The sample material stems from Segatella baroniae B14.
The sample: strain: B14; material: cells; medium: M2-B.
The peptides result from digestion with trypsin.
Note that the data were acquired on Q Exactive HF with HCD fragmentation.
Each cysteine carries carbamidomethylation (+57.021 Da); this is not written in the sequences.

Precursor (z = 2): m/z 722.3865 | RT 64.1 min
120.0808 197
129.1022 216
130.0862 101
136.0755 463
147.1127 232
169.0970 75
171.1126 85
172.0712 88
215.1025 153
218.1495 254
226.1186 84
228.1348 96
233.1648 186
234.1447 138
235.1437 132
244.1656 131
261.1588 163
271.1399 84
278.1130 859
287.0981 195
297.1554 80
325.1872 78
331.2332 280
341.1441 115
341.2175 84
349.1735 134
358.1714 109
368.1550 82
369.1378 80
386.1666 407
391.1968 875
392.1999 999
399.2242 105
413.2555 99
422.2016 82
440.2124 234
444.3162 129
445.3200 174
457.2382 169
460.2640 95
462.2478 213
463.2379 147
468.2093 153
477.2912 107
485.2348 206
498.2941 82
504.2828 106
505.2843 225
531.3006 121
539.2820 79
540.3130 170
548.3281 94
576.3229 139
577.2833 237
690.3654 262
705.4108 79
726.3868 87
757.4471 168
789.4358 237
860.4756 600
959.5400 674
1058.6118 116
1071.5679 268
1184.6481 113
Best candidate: VDGNVVAVIDIDSK (0.99)
Modified residues: none | Mass error: -2.2 ppm | Cleavages seen: 10 of 13 | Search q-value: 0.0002 | Measured neutral mass: 1442.758 Da
Peak annotations: 147.1127 (y1) | 234.1447 (y2) | 349.1735 (y3) | 577.2833 (y5) | 690.3654 (y6) | 789.4358 (y7) | 860.4756 (y8) | 959.5400 (y9) | 1058.6118 (y10) | 215.1025 (b2) | 386.1666 (b4) | 485.2348 (b5) | 129.1022 (y1-H2O) | 130.0862 (y1-NH3) | 368.1550 (b4-H2O) | 369.1378 (b4-NH3) | 468.2093 (b5-NH3) | 358.1714 (a4) | 457.2382 (a5) | 271.1399 (int. GNV) | 287.0981 (int. DGN) | 399.2242 (int. AVID)